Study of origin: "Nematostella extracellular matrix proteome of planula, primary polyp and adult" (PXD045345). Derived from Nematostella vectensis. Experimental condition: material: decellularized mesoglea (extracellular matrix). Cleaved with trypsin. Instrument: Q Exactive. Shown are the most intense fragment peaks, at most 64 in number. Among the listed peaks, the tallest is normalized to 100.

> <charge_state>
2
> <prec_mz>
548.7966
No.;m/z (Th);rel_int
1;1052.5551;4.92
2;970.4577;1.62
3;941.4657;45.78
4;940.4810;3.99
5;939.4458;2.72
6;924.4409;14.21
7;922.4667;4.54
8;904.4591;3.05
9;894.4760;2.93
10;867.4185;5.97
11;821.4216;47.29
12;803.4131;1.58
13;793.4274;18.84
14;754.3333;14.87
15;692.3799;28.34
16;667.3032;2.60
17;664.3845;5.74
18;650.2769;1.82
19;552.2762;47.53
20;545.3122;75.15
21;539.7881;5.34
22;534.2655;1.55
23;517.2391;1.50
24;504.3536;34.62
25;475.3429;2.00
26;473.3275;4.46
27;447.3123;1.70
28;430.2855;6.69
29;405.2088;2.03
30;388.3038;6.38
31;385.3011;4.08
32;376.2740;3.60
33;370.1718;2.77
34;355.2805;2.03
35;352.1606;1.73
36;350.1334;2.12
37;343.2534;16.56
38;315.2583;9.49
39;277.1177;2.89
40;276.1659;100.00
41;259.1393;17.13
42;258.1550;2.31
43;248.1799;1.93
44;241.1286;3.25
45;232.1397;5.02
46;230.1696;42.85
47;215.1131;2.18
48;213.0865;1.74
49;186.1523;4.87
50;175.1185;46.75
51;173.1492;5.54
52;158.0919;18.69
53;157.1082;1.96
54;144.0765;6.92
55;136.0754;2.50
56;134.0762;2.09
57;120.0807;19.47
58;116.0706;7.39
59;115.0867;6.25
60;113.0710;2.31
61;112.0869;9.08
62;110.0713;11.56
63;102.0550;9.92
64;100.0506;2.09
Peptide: [TMT6plex]-LSDFETR 99%
Molecular formula: C45[13C]4H78N11[15N]O16
Theoretical neutral mass: 1095.5763 Da
Explained intensity: 73%
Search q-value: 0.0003
Protein: Protein DD3-3 (NEMVEDRAFT_v1g100529, A7S197)
Position in protein: 342-348
Order not fixed by the main ion series: none
Annotated peaks: E immonium at 102.0550, R-NH3 immonium at 112.0869, F immonium at 120.0807, y1-H2O at 157.1082, y1-NH3 at 158.0919, y1 at 175.1185, whole tag at 230.1696, y2-H2O at 258.1550, y2-NH3 at 259.1393, y2 at 276.1659, internal-FE at 277.1177, a1 at 315.2583, b1 at 343.2534, internal-SDF at 350.1334, y3 at 405.2088, b2 at 430.2855, y4-H2O at 534.2655, p-H2O++ at 539.7881, b3 at 545.3122, y4 at 552.2762, y5-NH3 at 650.2769, a4 at 664.3845, y5 at 667.3032, b4 at 692.3799, y6 at 754.3333, a5 at 793.4274, b5-H2O at 803.4131, b5 at 821.4216, a6 at 894.4760, b6-H2O at 904.4591, b6 at 922.4667